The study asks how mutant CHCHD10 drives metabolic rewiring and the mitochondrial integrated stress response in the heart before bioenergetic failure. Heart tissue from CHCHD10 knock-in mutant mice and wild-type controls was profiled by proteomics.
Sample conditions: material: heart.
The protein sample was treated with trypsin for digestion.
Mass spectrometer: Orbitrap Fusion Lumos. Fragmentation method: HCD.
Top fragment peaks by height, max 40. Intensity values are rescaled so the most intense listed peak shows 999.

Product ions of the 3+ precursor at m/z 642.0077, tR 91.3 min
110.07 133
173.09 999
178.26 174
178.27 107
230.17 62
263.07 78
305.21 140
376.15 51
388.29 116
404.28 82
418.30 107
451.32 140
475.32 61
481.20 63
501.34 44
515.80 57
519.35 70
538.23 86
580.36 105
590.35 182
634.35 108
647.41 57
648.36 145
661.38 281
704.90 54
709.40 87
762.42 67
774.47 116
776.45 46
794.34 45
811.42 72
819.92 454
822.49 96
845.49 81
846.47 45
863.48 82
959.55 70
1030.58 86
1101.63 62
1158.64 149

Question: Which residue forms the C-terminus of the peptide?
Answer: Glycine (G).

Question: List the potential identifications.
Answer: (tmtpro)-VADALANAAGHLDDLPG
How sure: 99%

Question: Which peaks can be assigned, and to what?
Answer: 173.09 y2, 404.28 b1, 475.32 b2, 590.35 b3, 661.38 b4, 774.47 b5, 959.55 b7, 1030.58 b8, 1101.63 b9, 1158.64 b10, 648.36 b11++, 704.90 b12++, 762.42 b13++, 819.92 b14++, 811.42 b14-NH3++, 481.20 HLDD internal, 110.07 imm(H), 305.21 tag ion

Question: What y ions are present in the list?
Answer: y2.

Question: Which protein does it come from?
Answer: Alpha globin 1 (Hba-a1, Q91VB8), residues 63 to 79; number of other genes with the same peptide: 5.

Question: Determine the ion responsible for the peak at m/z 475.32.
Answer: Assignment for m/z 475.32: b2, i.e. the first 2 residues (VA), charge 1+.

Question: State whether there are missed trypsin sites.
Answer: Zero missed sites.